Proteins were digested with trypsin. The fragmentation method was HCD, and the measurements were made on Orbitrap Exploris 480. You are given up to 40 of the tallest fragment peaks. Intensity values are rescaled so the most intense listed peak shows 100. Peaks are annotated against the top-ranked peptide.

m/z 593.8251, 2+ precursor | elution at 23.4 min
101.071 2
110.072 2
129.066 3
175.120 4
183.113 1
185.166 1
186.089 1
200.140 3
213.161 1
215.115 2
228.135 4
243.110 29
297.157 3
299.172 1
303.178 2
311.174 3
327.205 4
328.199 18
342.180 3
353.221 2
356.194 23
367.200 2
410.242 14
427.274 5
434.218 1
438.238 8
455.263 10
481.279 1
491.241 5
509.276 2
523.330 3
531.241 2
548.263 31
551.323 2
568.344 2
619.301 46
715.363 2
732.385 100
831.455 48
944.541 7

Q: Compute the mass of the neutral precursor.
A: Taking the proton mass 1.00728 off the m/z and then multiplying by 2 gives 1185.636 Da.

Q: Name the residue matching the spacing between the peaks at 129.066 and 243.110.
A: A residue mass of 114.043, that of asparagine (N), matches the observed gap of 114.044.

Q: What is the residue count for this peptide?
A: 13 residues.

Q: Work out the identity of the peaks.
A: y1 (175.120); y3 (303.178); y4 (434.218); y5 (491.241); y6 (548.263); y7 (619.301); y8 (732.385); y9 (831.455); y10 (944.541); b2 (129.066); b3 (243.110); b4 (356.194); b5 (455.263); b6 (568.344); y6-NH3 (531.241); y8-NH3 (715.363); b5-NH3 (438.238); b6-NH3 (551.323); a2 (101.071); a3 (215.115); a4 (328.199); int. LV-CO (185.166); int. AN (186.089); int. NL-CO (200.140); int. LV (213.161); int. NL (228.135); int. ANL (299.172); int. NLV (327.205)

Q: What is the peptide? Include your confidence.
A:
1. GANLVIAGGMGAR	99%

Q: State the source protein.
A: Iron-sulfur cluster carrier protein (DVU_2109, Q72A88, Nitratidesulfovibrio vulgaris), residues 433 to 445.

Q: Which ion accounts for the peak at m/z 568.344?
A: Peak m/z 568.344 -> b6: the first 6 residues (GANLVI), charge 1+.

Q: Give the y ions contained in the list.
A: y1, y3, y4, y5, y6, y7, y8, y9 and y10.